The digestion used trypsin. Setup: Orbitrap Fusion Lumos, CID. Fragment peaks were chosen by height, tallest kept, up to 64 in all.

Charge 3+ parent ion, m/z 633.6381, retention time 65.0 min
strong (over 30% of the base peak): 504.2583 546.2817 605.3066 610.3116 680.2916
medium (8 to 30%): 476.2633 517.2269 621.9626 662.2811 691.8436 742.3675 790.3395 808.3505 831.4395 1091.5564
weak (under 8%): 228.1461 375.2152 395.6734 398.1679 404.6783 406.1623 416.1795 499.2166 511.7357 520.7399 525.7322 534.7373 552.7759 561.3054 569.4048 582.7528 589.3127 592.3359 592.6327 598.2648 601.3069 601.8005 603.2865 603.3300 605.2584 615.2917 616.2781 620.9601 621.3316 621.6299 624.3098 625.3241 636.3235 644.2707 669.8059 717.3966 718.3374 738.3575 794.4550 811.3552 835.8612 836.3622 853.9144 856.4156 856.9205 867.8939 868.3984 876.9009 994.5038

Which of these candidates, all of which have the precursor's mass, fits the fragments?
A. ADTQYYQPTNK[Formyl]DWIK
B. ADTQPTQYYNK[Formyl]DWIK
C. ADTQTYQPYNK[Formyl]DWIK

C
The b and y ions that match come to 8 for A, 9 for B and 16 for C.

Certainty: 85%
Annotation: 561.3054 y4 | 717.3966 y5 | 831.4395 y6 | 994.5038 y7 | 1091.5564 y8 | 546.2817 y8²⁺ | 610.3116 y9²⁺ | 691.8436 y10²⁺ | 742.3675 y11²⁺ | 856.9205 y13²⁺ | 416.1795 b4 | 517.2269 b5 | 680.2916 b6 | 808.3505 b7 | 669.8059 b11²⁺ | 876.9009 b14²⁺ | 601.3069 y9-H2O²⁺ | 601.8005 y9-NH3²⁺ | 398.1679 b4-H2O | 499.2166 b5-H2O | 662.2811 b6-H2O | 790.3395 b7-H2O | 811.3552 b13-H2O²⁺ | 867.8939 b14-H2O²⁺ | 868.3984 b14-H2O²⁺ M+1